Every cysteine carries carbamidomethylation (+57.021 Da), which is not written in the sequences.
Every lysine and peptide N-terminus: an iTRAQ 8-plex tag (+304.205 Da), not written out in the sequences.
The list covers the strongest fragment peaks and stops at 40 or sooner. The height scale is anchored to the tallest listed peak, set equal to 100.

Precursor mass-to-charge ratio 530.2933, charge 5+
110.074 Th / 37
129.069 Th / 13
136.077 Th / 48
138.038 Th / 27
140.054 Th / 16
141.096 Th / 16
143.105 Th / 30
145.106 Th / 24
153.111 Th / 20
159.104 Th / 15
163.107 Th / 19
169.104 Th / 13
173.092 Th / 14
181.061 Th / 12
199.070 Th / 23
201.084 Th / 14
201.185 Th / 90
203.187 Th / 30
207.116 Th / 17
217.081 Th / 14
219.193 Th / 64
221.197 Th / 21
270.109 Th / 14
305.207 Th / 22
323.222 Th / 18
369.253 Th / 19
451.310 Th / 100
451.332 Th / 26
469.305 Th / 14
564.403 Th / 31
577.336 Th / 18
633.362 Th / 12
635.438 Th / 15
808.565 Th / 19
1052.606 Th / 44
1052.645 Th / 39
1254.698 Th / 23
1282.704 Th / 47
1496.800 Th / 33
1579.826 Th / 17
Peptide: KAEDTEVDTAEQSAIK 99%
Mods: only the fixed ones; Chemical formula: C92[13C]21H191N28[15N]3O40; Calculated mass: 2646.4480 Da; Error: -6.8 ppm; Share of listed intensity explained: 33%; Bonds covered: 10 of 15; Precursor neutral mass: 2646.430 Da; Residues whose order the peaks leave open: V7-D8, T9-S13
Annotated peaks: 451.310 (y1 +K); 564.403 (y2 +I); 635.438 (y3 +A); 369.253 (b1²⁺ +K); 808.565 (b2 +A); 469.305 (b3²⁺ +E); 1052.606 (b4 +D); 577.336 (b5²⁺ +T); 1282.704 (b6 +E); 1496.800 (b8 +VD); 1579.826 (b9-H2O)

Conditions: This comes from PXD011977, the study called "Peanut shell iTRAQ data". The sample material stems from Arachis hypogaea. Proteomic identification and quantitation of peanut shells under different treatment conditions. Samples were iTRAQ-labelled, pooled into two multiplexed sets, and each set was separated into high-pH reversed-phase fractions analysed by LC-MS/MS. Experimental condition: run type: fraction series; material: shell; extract: high-pH reversed-phase peptide fraction; itraq channels: mixed treatment conditions. Proteins were subjected to digestion with trypsin. Acquisition was done on TripleTOF 5600.